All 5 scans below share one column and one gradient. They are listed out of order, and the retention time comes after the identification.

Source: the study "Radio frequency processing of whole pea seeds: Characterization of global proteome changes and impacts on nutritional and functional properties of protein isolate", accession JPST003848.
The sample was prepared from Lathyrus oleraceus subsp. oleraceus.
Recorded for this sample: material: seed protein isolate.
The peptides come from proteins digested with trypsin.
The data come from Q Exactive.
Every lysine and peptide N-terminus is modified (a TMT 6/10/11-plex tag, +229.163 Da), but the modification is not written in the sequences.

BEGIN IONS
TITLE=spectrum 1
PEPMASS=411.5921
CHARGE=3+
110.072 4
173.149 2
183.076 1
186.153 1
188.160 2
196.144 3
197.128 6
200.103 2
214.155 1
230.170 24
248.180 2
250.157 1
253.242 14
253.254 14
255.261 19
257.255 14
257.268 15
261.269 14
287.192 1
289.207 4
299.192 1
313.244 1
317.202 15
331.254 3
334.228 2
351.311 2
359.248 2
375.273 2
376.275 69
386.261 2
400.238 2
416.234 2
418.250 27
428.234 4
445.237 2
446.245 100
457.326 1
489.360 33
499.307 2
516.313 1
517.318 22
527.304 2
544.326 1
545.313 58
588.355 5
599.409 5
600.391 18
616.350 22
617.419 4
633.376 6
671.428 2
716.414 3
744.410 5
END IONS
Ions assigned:
376.275 → y1 +K
489.360 → y2 +I
617.419 → y3 +Q
317.202 → b1 +S
446.245 → b2 +E
545.313 → b3 +V
616.350 → b4 +A
744.410 → b5 +Q
359.248 → y1-NH3
599.409 → y3-H2O
600.391 → y3-NH3
671.428 → y4-NH3
428.234 → b2-H2O
527.304 → b3-H2O
289.207 → a1
418.250 → a2
517.318 → a3
588.355 → a4
716.414 → a5
200.103 → int. AQ
230.170 → intact tag
Peptide call: SEVAQIK
Certainty: 99%
Could also be: -
RT (min): 37.0

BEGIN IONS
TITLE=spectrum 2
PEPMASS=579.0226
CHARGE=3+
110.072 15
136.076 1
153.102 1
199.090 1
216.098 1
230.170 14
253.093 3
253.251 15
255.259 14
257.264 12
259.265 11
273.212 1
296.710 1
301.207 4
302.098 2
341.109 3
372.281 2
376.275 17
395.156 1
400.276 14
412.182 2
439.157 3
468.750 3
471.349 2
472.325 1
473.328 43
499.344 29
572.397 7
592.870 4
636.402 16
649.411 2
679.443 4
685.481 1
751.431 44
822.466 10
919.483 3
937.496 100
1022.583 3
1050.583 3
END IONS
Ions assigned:
376.275 → y1 +K
473.328 → y2 +P
572.397 → y3 +V
685.481 → y4 +I
301.207 → b1 +A
400.276 → b2 +V
499.344 → b3 +V
636.402 → b4 +H
751.431 → b5 +D
822.466 → b6 +A
937.496 → b7 +D
1050.583 → b8 +L
919.483 → b7-H2O
273.212 → a1
372.281 → a2
471.349 → a3
1022.583 → a8
253.093 → int. HD
302.098 → int. DAD
439.157 → int. HDAD
110.072 → imm(H)
230.170 → intact tag
Peptide call: AVVHDADLIVPK
Certainty: 99%
Could also be: -
RT (min): 51.0

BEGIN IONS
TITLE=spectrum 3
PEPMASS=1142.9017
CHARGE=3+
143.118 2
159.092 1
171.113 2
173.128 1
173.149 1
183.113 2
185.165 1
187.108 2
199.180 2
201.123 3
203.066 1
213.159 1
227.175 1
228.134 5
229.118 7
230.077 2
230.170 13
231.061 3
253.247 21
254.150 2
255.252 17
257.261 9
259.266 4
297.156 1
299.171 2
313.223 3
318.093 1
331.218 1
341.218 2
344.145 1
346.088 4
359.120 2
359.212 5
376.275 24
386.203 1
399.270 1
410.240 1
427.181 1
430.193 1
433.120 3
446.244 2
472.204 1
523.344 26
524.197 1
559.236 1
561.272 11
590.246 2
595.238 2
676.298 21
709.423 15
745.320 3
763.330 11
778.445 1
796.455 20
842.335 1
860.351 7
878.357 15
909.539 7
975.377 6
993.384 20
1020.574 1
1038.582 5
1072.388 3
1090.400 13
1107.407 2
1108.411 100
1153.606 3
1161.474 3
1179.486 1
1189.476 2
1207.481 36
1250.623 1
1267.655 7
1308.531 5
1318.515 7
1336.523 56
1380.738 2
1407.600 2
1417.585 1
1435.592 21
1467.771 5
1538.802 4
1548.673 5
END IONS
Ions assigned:
376.275 → y1 +K
523.344 → y2 +F
709.423 → y3 +W
796.455 → y4 +S
909.539 → y5 +L
1038.582 → y6 +E
1153.606 → y7 +D
1267.655 → y8 +N
1380.738 → y9 +L
1467.771 → y10 +S
1538.802 → y11 +A
359.212 → b1 +E
446.244 → b2 +S
561.272 → b3 +D
676.298 → b4 +D
763.330 → b5 +S
878.357 → b6 +D
993.384 → b7 +D
1108.411 → b8 +D
1207.481 → b9 +V
1336.523 → b10 +E
1435.592 → b11 +V
1548.673 → b12 +I
778.445 → y4-H2O
1020.574 → y6-H2O
1250.623 → y8-NH3
745.320 → b5-H2O
860.351 → b6-H2O
975.377 → b7-H2O
1090.400 → b8-H2O
1189.476 → b9-H2O
1318.515 → b10-H2O
1417.585 → b11-H2O
331.218 → a1
1179.486 → a9
1308.531 → a10
1407.600 → a11
143.118 → int. LG-CO
171.113 → int. LG
173.128 → int. SL-CO
183.113 → int. SL-H2O
185.165 → int. VI-CO
199.180 → int. IL-CO
201.123 → int. SL
203.066 → int. SD
213.159 → int. VI
227.175 → int. IL
228.134 → int. LN
229.118 → int. VE
230.077 → int. ND
231.061 → int. DD
299.171 → int. GGIA
318.093 → int. SDD
341.218 → int. ILGG
344.145 → int. DVE
346.088 → int. DDD
359.120 → int. NDE
386.203 → int. ASLN
430.193 → int. SLND
433.120 → int. DDSD
472.204 → int. LNDE
159.092 → imm(W)
230.170 → intact tag
Peptide call: ESDDSDDDVEVILGGIASLNDELSWFK
Certainty: 99%
Could also be: -
RT (min): 111.2

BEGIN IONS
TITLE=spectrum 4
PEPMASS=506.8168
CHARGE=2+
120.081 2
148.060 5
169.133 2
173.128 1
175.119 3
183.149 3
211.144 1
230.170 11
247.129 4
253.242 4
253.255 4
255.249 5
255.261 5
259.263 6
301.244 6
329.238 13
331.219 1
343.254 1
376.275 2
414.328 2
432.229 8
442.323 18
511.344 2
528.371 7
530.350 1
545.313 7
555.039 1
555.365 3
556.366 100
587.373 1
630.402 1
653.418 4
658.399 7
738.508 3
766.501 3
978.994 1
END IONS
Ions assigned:
148.060 → y1 +E
247.129 → y2 +V
329.238 → b1 +V
442.323 → b2 +L
556.366 → b3 +N
653.418 → b4 +P
766.501 → b5 +L
301.244 → a1
414.328 → a2
528.371 → a3
738.508 → a5
183.149 → int. PL-CO
211.144 → int. PL
230.170 → intact tag
Peptide call: VLNPLVE
Certainty: 98%
Could also be: -
RT (min): 67.1

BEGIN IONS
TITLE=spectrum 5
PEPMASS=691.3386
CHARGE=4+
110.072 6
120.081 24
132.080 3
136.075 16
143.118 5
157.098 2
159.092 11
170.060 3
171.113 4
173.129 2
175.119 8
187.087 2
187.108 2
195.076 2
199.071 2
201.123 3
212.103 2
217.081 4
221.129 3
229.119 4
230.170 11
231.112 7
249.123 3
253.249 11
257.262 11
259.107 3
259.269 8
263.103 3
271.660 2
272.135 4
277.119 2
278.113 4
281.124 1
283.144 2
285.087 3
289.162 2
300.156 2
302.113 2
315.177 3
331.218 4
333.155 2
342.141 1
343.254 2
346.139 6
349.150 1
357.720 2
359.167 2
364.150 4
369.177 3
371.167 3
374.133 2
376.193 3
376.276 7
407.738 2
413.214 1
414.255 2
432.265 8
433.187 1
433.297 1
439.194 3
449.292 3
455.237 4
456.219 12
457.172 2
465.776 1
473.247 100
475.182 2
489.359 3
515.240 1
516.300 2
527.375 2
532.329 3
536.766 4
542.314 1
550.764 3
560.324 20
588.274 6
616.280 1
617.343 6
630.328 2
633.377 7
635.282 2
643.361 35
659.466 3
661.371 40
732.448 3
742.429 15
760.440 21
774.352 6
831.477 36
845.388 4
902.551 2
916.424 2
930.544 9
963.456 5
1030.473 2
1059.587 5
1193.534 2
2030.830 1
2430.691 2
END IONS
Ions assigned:
175.119 → y1 +R
289.162 → y2 +N
376.193 → y3 +S
473.247 → y4 +P
588.274 → y5 +D
774.352 → y6 +W
845.388 → y7 +A
916.424 → y8 +A
1030.473 → y9 +N
1193.534 → y10 +Y
331.218 → b1 +T
432.265 → b2 +T
560.324 → b3 +Q
661.371 → b4 +T
760.440 → b5 +V
831.477 → b6 +A
930.544 → b7 +V
1059.587 → b8 +E
272.135 → y2-NH3
359.167 → y3-NH3
455.237 → y4-H2O
456.219 → y4-NH3
414.255 → b2-H2O
542.314 → b3-H2O
643.361 → b4-H2O
742.429 → b5-H2O
532.329 → a3
633.377 → a4
732.448 → a5
902.551 → a7
143.118 → int. VA-CO
171.113 → int. VA
173.129 → int. TV-CO
199.071 → int. DT-H2O
201.123 → int. TV
217.081 → int. DT
221.129 → int. TF-CO
229.119 → int. VE
231.112 → int. TF-H2O
249.123 → int. TF
259.107 → int. EF-H2O
263.103 → int. FD
277.119 → int. EF
278.113 → int. YN
300.156 → int. AVE
302.113 → int. WD
346.139 → int. FDT-H2O
349.150 → int. YNA
364.150 → int. FDT
120.081 → imm(F)
136.075 → imm(Y)
159.092 → imm(W)
230.170 → intact tag
Peptide call: TTQTVAVEFDTFYNAAWDPSNR
Certainty: 99%
Could also be: -
RT (min): 80.1